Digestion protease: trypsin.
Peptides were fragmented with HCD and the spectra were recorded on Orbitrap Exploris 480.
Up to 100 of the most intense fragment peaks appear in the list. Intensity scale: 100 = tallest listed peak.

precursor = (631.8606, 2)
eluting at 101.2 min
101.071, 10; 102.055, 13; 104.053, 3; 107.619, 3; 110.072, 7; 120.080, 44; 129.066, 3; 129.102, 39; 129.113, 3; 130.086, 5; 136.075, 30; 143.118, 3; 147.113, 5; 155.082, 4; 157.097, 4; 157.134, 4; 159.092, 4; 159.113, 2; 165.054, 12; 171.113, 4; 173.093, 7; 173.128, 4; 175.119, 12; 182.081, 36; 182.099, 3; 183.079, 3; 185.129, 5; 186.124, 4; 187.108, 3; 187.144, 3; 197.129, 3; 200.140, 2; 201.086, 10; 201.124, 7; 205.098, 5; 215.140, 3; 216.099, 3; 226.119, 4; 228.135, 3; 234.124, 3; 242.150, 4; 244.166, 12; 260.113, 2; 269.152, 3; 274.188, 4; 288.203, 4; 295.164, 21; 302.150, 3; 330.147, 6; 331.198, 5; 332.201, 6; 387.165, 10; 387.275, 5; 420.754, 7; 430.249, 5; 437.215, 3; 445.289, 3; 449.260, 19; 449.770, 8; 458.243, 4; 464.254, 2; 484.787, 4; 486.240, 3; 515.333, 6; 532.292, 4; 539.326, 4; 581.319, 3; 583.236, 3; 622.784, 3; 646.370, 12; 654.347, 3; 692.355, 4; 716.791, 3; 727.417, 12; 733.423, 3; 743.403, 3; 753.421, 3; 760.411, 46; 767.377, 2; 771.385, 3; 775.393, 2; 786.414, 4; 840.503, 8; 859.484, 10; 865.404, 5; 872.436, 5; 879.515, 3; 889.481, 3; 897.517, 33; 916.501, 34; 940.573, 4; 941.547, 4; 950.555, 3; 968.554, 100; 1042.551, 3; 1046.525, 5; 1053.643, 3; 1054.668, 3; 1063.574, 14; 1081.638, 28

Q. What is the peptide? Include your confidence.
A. KGPFPSILGALY (0.99)

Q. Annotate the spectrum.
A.
mz,ion
101.071,GA-CO internal
120.080,imm. F
129.066,GA internal
136.075,imm. Y
143.118,LG-CO internal
155.082,GP internal
157.134,AL-CO internal
171.113,LG internal
173.128,SI-CO internal
182.081,y1
185.129,AL internal
186.124,b2
201.124,SI internal
242.150,LGA internal
295.164,y2
302.150,GPF internal
420.754,b8^2+
430.249,b4
449.260,b9^2+
484.787,b10^2+
727.417,b7
840.503,b8
879.515,b9-H2O
897.517,b9
950.555,b10-H2O
968.554,b10
1053.643,a11
1081.638,b11
Probably co-isolated: EAFGVNMQIVR, charge 2, m/z 632.33; its peaks: y1 175.119, b2 201.086, y2 274.188, y3 387.275, y4 515.333, y5 646.370, y6 760.411, y7 859.484, y8 916.501, y9 1063.574